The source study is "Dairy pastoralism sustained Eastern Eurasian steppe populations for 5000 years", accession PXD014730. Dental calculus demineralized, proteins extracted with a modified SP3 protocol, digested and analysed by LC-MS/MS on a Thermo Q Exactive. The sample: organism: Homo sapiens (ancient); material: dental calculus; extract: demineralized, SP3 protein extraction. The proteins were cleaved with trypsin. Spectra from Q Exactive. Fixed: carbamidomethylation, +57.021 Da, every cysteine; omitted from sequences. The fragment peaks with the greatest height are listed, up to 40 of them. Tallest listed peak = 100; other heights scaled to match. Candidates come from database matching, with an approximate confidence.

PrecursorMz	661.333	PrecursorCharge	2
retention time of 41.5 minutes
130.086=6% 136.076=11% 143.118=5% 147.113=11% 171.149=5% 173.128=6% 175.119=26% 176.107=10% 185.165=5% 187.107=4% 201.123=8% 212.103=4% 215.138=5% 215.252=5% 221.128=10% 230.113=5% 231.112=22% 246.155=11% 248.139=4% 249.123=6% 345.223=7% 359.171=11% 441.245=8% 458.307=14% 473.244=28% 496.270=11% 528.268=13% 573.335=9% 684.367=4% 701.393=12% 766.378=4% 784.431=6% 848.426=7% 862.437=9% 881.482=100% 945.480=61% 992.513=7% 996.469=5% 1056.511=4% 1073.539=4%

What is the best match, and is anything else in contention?
FTQPM(+15.99)QDLVAR [99%]

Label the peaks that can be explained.
175.12 → y1
246.16 → y2
345.22 → y3
458.31 → y4
573.34 → y5
701.39 → y6
848.43 → y7
945.48 → y8
473.24 → y8^2+
1073.54 → y9
249.12 → b2
684.37 → y6-17
784.43 → y7-64
881.48 → y8-64
441.25 → y8-64^2+
1056.51 → y9-17
528.27 → y9-18^2+
231.11 → b2-18
359.17 → b3-18
221.13 → a2
212.10 → internal TQ-18
230.11 → internal TQ

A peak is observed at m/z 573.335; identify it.
mz=573.335; ion=y5; description=the last 5 residues (DLVAR), charge 1+

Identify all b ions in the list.
b2.

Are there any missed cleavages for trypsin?
No, none.